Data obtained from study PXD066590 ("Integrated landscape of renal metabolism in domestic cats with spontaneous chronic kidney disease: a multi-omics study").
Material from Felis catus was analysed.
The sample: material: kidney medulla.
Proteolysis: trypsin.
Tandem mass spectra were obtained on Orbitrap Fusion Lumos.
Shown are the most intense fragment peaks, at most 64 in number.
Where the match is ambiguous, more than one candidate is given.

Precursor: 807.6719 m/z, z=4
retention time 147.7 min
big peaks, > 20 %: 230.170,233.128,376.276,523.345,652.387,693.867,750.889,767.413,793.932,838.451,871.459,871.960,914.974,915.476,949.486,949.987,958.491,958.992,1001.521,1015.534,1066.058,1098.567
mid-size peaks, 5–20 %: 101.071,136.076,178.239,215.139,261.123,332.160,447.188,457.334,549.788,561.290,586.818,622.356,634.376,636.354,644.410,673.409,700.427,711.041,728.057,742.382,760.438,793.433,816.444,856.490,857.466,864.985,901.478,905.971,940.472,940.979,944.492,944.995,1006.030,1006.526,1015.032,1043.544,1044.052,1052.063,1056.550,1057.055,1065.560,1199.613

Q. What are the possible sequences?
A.
- [TMT6plex]-MEAVLRENVDNLQSSLTPYADEFK[TMT6plex] (confidence 0.99)

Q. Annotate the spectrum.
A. 101.071 Imm-Q; 136.076 Imm-Y; 215.139 internal-LT; 230.170 cleaved tag; 233.128 internal-PY-CO; 261.123 internal-PY; 332.160 internal-PYA; 376.276 y1; 447.188 internal-PYAD; 523.345 y2; 549.788 y7^2; 561.290 b3; 586.818 b8^2; 634.376 y3-H2O; 636.354 b9^2; 652.387 y3; 693.867 b10^2; 742.382 b11-NH3^2; 750.889 b11^2; 767.413 y4; 838.451 y5; 871.459 b13^2; 871.960 b13^2+i; 905.971 b14-H2O^2; 914.974 b14^2; 915.476 b14^2+i; 949.486 b15-H2O^2; 949.987 b15-NH3^2; 958.491 b15^2; 958.992 b15^2+i; 1001.521 y6; 1006.030 b16-H2O^2; 1006.526 b16-NH3^2; 1015.032 b16^2; 1015.534 b16^2+i; 1056.550 b17-H2O^2; 1057.055 b17-H2O^2+i; 1065.560 b17^2; 1066.058 b17^2+i; 1098.567 y7; 1199.613 y8

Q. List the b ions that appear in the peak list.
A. b3, b8, b9, b10, b11, b13, b14, b15, b16 and b17.

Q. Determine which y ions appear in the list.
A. y1, y2, y3, y4, y5, y6, y7 and y8.

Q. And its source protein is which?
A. Apolipoprotein A-IV (APOA4, M3W955), residues 164 to 187.

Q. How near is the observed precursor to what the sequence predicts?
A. The calculated m/z comes out at 807.6719, for an error of 0.0 ppm.